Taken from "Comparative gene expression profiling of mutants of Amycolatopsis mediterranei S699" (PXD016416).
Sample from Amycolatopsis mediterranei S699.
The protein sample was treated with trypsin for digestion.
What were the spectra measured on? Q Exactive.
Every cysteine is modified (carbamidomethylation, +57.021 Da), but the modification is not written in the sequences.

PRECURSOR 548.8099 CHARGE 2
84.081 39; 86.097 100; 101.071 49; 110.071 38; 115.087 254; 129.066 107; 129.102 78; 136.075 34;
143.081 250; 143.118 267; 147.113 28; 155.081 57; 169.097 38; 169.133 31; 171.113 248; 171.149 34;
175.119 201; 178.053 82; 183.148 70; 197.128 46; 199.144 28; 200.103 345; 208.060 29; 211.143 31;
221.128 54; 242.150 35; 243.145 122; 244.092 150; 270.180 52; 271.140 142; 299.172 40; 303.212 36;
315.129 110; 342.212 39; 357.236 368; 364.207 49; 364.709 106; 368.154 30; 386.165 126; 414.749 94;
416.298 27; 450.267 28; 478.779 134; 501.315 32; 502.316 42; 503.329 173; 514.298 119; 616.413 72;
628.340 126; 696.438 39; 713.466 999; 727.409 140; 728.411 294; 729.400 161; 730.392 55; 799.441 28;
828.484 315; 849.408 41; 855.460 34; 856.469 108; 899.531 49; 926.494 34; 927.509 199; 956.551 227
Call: AVAGAPELAAAR (0.99)
Modified residues: none | Calculated monoisotopic mass: 1095.6037 Da | Matched intensity: 16% | Bonds covered: 6 of 11 | Protein match: MoxR-like ATPase (RAM_05800, A0A9R0NS95) | Species: Amycolatopsis mediterranei
Matched peaks:
84.081 39 (unknown); 86.097 100 (imm L/I); 101.071 49 (unknown); 110.071 38 (unknown); 115.087 254 (unknown); 129.066 107 (unknown); 129.102 78 (unknown); 136.075 34 (unknown);
143.081 250 (unknown); 143.118 267 (a2); 147.113 28 (unknown); 155.081 57 (unknown); 169.097 38 (unknown); 169.133 31 (unknown); 171.113 248 (b2); 171.149 34 (unknown);
175.119 201 (y1); 178.053 82 (unknown); 183.148 70 (unknown); 197.128 46 (unknown); 199.144 28 (unknown); 200.103 345 (unknown); 208.060 29 (unknown); 211.143 31 (unknown);
221.128 54 (unknown); 242.150 35 (b3); 243.145 122 (unknown); 244.092 150 (unknown); 270.180 52 (unknown); 271.140 142 (unknown); 299.172 40 (b4); 303.212 36 (unknown);
315.129 110 (unknown); 342.212 39 (unknown); 357.236 368 (unknown); 364.207 49 (y7^2); 364.709 106 (unknown); 368.154 30 (unknown); 386.165 126 (unknown); 414.749 94 (unknown);
416.298 27 (unknown); 450.267 28 (unknown); 478.779 134 (unknown); 501.315 32 (y5); 502.316 42 (unknown); 503.329 173 (unknown); 514.298 119 (unknown); 616.413 72 (unknown);
628.340 126 (unknown); 696.438 39 (unknown); 713.466 999 (unknown); 727.409 140 (y7); 728.411 294 (unknown); 729.400 161 (unknown); 730.392 55 (unknown); 799.441 28 (unknown);
828.484 315 (unknown); 849.408 41 (unknown); 855.460 34 (y9); 856.469 108 (unknown); 899.531 49 (unknown); 926.494 34 (y10); 927.509 199 (unknown); 956.551 227 (unknown)